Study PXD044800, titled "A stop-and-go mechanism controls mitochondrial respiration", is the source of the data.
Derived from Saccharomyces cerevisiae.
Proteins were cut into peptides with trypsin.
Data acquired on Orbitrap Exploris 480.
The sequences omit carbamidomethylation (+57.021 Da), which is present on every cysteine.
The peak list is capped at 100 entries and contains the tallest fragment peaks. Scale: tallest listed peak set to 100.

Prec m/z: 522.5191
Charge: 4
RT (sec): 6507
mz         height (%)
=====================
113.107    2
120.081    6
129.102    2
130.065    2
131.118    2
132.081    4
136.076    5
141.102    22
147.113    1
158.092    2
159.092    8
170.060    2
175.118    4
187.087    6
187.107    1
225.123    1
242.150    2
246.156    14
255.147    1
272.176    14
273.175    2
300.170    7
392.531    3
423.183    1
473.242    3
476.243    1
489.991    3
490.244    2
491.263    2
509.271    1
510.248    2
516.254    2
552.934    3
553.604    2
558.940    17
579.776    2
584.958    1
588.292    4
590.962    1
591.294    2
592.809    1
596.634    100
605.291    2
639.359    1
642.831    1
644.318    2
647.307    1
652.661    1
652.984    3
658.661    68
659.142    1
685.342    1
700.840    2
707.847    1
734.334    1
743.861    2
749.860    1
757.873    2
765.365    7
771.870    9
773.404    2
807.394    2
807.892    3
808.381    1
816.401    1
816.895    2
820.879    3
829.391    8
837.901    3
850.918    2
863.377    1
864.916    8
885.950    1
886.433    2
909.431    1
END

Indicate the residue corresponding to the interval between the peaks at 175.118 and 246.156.
The gap amounts to 71.038; the matching residue is alanine (A) at residue mass 71.037.

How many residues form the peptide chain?
Its length is 16 residues.

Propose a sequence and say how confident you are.
* LWIQELERREEETEAR, confident

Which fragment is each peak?
158.092 = y1-NH3, 159.092 = imm. W, 175.118 = y1, 242.150 = internal IQ, 246.156 = y2, 272.176 = a2, 300.170 = b2, 392.531 = y9^3, 423.183 = y7-H2O^2, 473.242 = y11^3, 476.243 = y4, 510.248 = y8^2, 516.254 = y12^3, 558.940 = y13^3, 579.776 = y9-NH3^2, 588.292 = y9^2, 596.634 = y14^3, 605.291 = y5, 658.661 = y15^3, 700.840 = y11-NH3^2, 734.334 = y6, 765.365 = y12-NH3^2, 829.391 = y13-NH3^2, 837.901 = y13^2, 863.377 = y7